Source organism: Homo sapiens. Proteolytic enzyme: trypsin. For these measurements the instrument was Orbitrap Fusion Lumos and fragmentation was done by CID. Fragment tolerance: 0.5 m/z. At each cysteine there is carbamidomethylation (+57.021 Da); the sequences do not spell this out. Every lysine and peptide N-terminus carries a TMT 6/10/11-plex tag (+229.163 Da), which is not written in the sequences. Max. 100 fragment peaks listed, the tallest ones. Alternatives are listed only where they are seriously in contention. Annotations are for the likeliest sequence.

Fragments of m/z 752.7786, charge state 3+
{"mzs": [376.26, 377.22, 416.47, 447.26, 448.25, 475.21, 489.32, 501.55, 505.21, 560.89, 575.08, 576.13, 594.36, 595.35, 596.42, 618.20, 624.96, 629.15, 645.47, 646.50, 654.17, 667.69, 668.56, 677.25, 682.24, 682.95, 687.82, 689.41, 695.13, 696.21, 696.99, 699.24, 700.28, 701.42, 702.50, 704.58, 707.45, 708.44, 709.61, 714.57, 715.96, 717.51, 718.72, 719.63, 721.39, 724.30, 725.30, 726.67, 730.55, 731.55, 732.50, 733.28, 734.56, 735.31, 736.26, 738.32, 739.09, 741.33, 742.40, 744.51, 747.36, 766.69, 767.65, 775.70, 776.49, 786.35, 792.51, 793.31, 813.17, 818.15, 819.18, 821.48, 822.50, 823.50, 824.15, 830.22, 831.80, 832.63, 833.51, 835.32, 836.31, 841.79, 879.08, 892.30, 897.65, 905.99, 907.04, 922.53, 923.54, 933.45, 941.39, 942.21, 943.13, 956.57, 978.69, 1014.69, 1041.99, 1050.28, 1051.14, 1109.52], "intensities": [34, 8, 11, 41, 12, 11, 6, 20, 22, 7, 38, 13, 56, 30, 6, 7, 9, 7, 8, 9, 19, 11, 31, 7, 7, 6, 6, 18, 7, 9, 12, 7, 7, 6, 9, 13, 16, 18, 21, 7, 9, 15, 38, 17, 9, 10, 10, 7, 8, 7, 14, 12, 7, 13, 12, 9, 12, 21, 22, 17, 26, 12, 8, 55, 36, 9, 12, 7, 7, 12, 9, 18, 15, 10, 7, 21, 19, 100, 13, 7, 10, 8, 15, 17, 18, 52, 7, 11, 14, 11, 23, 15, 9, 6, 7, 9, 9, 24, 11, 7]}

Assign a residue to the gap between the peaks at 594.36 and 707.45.
Observed 113.09, residue mass 113.08, matched to leucine or isoleucine (L/I).

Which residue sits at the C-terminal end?
K, lysine.

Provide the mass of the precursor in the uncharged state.
Take the m/z, subtract 1.00728, multiply what remains by 3, and you get 2255.314 Da.

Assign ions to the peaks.
ion	m/z
y1 +K	376.26
y2 +A	447.26
y3 +F	594.36
y4 +L	707.45
y5 +N	821.48
y6 +T	922.53
y12^2+	956.57
b2 +DK	702.50
b3^2+ +E	416.47
b6^2+ +VAF	575.08
b8^2+ +WT	718.72
b9^2+ +N	775.70
b11^2+ +LF	905.99
y1 isotope	377.22
y2 isotope	448.25

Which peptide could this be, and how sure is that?
DKEVAFWTNLFAK - 99%

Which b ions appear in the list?
b2, b3, b6, b8, b9 and b11.

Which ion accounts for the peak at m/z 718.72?
The peak at m/z 718.72 is b8^2+: the first 8 residues (DKEVAFWT), charge 2+.

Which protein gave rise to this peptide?
Liver carboxylesterase 1 (CES1, P23141), residues 541 to 553.

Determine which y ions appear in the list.
y1, y2, y3, y4, y5, y6 and y12.